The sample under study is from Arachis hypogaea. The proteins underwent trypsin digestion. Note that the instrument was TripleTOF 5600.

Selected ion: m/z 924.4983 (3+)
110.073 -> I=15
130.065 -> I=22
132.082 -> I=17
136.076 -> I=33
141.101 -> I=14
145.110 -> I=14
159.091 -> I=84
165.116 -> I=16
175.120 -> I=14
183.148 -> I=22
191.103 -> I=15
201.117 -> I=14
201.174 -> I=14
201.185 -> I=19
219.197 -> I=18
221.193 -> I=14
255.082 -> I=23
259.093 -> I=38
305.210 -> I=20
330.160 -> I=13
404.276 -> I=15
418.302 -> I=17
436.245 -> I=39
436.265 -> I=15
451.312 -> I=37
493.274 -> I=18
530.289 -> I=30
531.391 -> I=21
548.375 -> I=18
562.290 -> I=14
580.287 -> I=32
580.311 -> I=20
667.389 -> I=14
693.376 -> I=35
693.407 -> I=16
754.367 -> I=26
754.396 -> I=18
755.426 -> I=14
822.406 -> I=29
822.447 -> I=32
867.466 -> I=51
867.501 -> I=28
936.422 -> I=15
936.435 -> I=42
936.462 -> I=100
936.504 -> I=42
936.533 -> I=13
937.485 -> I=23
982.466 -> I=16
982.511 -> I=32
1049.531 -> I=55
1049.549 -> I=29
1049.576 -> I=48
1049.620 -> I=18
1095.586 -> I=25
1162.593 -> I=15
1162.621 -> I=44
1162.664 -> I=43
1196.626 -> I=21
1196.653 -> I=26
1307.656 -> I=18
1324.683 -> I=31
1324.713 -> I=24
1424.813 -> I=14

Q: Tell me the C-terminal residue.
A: Arginine, i.e. R.

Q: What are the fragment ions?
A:
- y1 +R, 175.120
- y6, 754.396
- y7 +L, 867.466
- y8 +D, 982.511
- y9 +L, 1095.586
- y10 +T, 1196.626
- y11 +Q, 1324.683
- b1 +(+304.21)-M, 436.245
- b2 +G, 493.274
- b3 +S, 580.311
- b5 +IE, 822.447
- b6 +N, 936.462
- b7 +L, 1049.549
- b8 +L, 1162.664
- y11-NH3, 1307.656
- b3-H2O, 562.290
- imm(H), 110.073
- imm(W), 159.091
- cleaved tag, 305.210

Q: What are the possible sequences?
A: (+304.21)-MGSIENLLWVQTLDLSHNQLR
Certainty: 0.99

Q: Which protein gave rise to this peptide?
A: Geranylgeranyl transferase type-2 subunit alpha (Ahy_B09g095724, A0A444XFV8), residues 546 to 566; the same sequence is also encoded elsewhere (other genes: 1).

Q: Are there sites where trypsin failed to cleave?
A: Zero.